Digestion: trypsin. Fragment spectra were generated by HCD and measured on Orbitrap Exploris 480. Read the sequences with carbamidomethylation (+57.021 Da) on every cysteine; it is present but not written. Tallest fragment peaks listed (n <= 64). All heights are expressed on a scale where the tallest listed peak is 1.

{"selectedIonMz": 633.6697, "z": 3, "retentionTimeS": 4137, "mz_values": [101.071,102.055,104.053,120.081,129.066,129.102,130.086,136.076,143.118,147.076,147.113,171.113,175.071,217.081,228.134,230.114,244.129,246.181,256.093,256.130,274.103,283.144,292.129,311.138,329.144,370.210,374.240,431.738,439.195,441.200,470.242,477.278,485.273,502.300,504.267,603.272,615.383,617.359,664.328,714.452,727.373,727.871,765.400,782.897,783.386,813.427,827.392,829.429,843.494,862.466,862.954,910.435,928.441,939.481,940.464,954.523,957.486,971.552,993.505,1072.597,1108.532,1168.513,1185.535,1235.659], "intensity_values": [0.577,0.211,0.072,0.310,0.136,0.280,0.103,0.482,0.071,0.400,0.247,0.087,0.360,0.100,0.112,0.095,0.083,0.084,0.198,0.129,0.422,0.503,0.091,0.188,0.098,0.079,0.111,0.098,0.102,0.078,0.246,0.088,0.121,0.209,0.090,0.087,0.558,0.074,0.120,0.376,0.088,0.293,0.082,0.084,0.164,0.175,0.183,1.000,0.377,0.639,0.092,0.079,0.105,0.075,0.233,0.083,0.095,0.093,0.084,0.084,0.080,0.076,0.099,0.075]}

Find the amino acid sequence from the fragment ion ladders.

Taking the precursor at m/z 633.6697 with its charge of 3+, we get a neutral mass of 1897.987 Da.

y series | from C-terminus | start H2O + H+ (19.018):
y1 147.113: +128.095 = K
y2 246.181: +99.068 = V
y3 374.240: +128.059 = Q
y4 502.300: +128.060 = Q
y5 615.383: +113.083 = L/I
y6 714.452: +99.069 = V
y7 843.494: +129.042 = E
y8 971.552: +128.058 = Q
y9 1072.597: +101.045 = T
y10 1235.659: +163.062 = Y
What remains between the final y ion and the whole peptide (MH+)? 663.34 = an open gap

The b series is read from the N-terminus and starts from a proton (1.007):
b2 175.071: +174.064 = tentatively S + S
b? 664.328: +489.257 = an open gap
b? 827.392: +163.064 = Y
b? 928.441: +101.049 = T
b? 1185.535: +257.094 = a mass that would fit C(+57.02) + P, or E + Q

Putting the steps together: <174.064><489.257>YTQEVLQQVK. This is not a full sequence. Read L as L or I.

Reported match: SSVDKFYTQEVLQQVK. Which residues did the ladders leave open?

174.064: SS, 174.064 by calculation
489.257: VDKF, 489.259 by calculation
The whole peptide comes to 1897.979 Da, against 1897.987 measured.

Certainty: confident, 99%
What each peak is: 147.113 [y1], 246.181 [y2], 374.240 [y3], 502.300 [y4], 615.383 [y5], 714.452 [y6], 843.494 [y7], 971.552 [y8], 1072.597 [y9], 1235.659 [y10], 813.427 [y13^2+], 862.954 [y14^2+], 175.071 [b2], 664.328 [b6], 827.392 [b7], 928.441 [b8], 1185.535 [b10], 129.102 [y1-H2O], 130.086 [y1-NH3], 485.273 [y4-NH3], 954.523 [y8-NH3], 477.278 [y8-H2O^2+], 256.130 [b3-H2O], 910.435 [b8-H2O], 1168.513 [b10-NH3], 147.076 [a2], 228.134 [QV internal], 230.114 [TQ internal], 244.129 [DK internal], 370.210 [LQQ internal], 101.071 [imm. Q], 102.055 [imm. E], 120.081 [imm. F], 136.076 [imm. Y]
Probably mixed in: FYQPDIDIEK (2+), giving 311.138 [b2], 439.195 [b3], 504.267 [y4], 829.429 [y7], 957.486 [y8]